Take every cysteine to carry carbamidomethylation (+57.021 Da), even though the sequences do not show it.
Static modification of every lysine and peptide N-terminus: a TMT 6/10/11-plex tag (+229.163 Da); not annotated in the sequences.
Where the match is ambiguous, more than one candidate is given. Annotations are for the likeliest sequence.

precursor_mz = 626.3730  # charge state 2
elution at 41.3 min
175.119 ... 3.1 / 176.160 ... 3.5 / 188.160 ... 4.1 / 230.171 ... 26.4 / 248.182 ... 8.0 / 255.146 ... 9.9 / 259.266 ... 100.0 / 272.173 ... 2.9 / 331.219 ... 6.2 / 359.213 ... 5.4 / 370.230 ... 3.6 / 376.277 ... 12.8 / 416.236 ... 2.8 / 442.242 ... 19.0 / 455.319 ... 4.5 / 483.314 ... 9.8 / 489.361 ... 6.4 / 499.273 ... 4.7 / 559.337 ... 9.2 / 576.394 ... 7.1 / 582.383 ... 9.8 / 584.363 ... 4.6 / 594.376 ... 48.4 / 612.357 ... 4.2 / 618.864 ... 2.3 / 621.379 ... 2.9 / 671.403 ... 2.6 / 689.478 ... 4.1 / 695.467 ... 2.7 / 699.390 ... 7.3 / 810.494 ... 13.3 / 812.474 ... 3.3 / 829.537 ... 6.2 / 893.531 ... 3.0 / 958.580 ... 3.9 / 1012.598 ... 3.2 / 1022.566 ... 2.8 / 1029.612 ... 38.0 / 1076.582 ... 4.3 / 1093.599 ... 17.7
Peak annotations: intact tag at 230.171; a1 at 331.219; b1 at 359.213; y1 at 376.277; b2 at 416.236; y2 at 489.361; b3-CH4SO at 499.273; y3 at 576.394; prec-CH4SO^2 at 594.376; b4-CH4SO at 612.357; y4 at 689.478; b5-CH4SO at 699.390; b6-CH4SO at 812.474; y6-CH4SO at 829.537; y6 at 893.531
Shortlist:
- EGM[Oxidation]LSIK, highly likely
Modified residues: oxidation on M3; Elemental formula: C49[13C]8H100N10[15N]2O16S; Explained intensity: 34%; Protein: Uncharacterized protein YbcI (ybcI, O34380)

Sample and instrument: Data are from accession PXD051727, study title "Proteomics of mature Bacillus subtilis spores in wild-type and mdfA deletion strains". Derived from Bacillus subtilis PY79. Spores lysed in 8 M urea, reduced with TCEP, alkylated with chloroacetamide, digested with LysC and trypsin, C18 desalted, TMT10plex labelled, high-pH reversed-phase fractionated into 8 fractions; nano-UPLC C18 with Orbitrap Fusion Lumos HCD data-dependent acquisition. The protein sample was treated with trypsin for digestion.